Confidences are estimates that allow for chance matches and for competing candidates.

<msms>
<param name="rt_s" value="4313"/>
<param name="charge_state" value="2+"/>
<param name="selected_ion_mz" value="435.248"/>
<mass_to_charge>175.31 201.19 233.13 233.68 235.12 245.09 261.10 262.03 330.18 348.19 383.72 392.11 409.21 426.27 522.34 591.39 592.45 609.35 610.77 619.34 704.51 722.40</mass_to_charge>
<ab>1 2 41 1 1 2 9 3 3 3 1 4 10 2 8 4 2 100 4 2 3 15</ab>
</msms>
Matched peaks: a2 = 233.13, y2-NH3 = 245.09, b2 = 261.10, b3-H2O = 330.18, b3 = 348.19, y3-NH3 = 392.11, y3 = 409.21, y4 = 522.34, y5 = 609.35, y6-H2O = 704.51, y6 = 722.40
Assignment: FISIFSR
Conf.: very low
Alternative assignments: FIISFSR [very low]
Measured neutral mass: 868.481 Da

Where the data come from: Species: Mus musculus. Experimental condition: material: oncogene-expressing (E1A, HRas G12V) mouse embryonic fibroblasts; genotype: Rnf144b knockdown (shRNA); medium: DMEM with 10% FBS. enzyme=trypsin. The fragmentation method was HCD, and the measurements were made on Orbitrap Eclipse. Expect fragment mass errors of up to 0.5 m/z.